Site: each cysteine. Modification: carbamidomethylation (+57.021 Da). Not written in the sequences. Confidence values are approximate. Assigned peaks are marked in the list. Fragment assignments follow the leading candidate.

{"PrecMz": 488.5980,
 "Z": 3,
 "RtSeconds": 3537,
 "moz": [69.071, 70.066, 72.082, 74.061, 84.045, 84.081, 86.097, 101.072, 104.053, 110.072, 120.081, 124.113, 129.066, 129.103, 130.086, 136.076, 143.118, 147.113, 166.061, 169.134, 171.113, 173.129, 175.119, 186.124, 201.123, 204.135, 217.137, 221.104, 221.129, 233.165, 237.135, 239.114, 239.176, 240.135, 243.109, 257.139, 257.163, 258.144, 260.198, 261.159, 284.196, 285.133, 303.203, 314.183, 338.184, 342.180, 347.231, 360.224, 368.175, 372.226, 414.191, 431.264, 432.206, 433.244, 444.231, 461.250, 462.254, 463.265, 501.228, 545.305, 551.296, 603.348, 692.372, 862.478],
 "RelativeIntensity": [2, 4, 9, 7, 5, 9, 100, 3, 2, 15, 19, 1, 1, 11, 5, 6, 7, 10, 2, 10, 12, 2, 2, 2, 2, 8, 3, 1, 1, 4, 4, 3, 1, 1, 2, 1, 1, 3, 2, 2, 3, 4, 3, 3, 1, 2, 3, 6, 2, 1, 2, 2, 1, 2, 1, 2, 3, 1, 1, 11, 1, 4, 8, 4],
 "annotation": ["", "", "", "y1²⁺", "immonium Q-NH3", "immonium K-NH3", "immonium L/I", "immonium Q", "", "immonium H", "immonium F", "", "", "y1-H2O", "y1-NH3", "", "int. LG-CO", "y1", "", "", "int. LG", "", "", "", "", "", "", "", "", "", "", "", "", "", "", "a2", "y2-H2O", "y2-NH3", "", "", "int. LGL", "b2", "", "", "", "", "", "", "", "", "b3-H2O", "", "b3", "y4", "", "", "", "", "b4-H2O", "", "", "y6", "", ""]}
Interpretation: HFFSQTLGLGTQK 90%
Theoretical neutral mass: 1462.7569 Da | Precursor mass error: +10.4 ppm | Matched intensity: 63% | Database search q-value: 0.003 | Taxon: Felis catus

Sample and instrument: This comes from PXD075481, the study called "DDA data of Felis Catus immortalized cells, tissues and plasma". The sample under study is from Felis catus. Resource study building a PeptideAtlas of the domestic cat proteome from immortalized feline cell lines, several tissues and serum using DDA proteomics. Tissues come from a single healthy cat, acquired as technical replicate runs; the aim is identification coverage, not comparison between groups. Sample conditions: material: brain tissue; health: healthy. Protein digestion was performed with trypsin. Precursors were fragmented using HCD; instrument: Q Exactive HF.